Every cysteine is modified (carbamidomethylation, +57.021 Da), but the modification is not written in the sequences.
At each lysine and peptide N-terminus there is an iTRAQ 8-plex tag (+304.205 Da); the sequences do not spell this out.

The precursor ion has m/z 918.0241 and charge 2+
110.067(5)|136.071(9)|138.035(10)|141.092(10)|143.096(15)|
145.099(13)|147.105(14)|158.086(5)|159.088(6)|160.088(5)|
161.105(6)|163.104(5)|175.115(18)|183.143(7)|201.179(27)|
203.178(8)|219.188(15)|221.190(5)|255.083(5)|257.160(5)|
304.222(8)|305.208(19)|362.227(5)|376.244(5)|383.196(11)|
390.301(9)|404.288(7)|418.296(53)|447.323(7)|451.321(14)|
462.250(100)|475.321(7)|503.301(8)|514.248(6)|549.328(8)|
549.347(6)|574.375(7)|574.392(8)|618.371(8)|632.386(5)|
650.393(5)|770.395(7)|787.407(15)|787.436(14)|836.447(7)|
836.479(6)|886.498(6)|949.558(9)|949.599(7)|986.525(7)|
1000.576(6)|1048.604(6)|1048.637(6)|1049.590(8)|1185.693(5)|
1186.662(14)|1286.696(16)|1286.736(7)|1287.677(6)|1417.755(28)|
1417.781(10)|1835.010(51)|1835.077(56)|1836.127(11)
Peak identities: 462.250 y4, 418.296 b1, 1835.010 p, 1286.696 y12, 787.407 y7, 383.196 internal-PIDG, 390.301 a1, 549.328 b2, 836.447 b5, 770.395 y7-NH3, 1048.604 b7, 886.498 y8, 257.160 y2-NH3, 632.386 b3-H2O, 650.393 b3
Peptide: LMTGELVPIDGMVR (99%)
Mods: only the fixed ones
Chemical formula: C73[13C]7H139N20[15N]O23S2
Mass error: +18.4 ppm
Explained intensity: 38%
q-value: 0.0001
Protein's organism: Arachis hypogaea
Order not fixed by the main ion series: G4-E5, P8-D10, G11-R14

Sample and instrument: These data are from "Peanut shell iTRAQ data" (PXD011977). Biological source: Arachis hypogaea. The sample: run type: fraction series; material: shell; extract: high-pH reversed-phase peptide fraction; itraq channels: mixed treatment conditions. Proteins were subjected to digestion with trypsin. Acquired on TripleTOF 5600.